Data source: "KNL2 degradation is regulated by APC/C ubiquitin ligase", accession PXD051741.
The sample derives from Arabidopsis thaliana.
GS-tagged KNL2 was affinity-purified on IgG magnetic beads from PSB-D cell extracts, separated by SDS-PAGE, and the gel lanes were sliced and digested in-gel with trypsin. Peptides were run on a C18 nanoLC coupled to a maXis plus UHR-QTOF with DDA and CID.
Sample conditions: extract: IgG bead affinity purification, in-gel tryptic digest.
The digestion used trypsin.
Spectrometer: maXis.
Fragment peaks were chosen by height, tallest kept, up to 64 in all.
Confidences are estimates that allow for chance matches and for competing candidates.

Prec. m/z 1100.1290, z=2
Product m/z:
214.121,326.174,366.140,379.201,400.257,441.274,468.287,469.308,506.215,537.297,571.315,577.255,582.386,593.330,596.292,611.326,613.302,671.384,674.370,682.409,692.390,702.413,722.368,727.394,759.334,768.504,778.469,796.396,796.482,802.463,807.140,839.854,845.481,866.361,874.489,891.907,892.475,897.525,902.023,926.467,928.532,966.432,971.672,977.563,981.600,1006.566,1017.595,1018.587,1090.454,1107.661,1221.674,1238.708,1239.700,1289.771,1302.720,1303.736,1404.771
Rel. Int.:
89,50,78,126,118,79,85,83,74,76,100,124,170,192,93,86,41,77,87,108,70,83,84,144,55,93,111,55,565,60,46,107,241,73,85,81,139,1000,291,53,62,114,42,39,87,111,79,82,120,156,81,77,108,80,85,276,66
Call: ELLLLDVTPLSLGIETLGGVF
ID confidence: 90%
Modified residues: none
Formula: C103H171N21O31
Share of listed intensity explained: 40%
Backbone bonds with an ion: 9 of 20
Neutral mass: 2198.243 Da
Peptide ends: one end was not made by the enzyme
Order not fixed by the main ion series: E1-L4, D6-V7, P9-L10, S11-L12, G13-I14, T16-L17, G18-F21
Ions assigned: 379.201 = y4, 593.330 = y6 +TL, 722.368 = y7 +E, 892.475 = y9 +GI, 1302.720 = y13, 469.308 = b4, 582.386 = b5 +L, 796.482 = b7 +DV, 897.525 = b8 +T, 1107.661 = b10 +PL, 778.469 = b7-H2O, 1289.771 = b12-H2O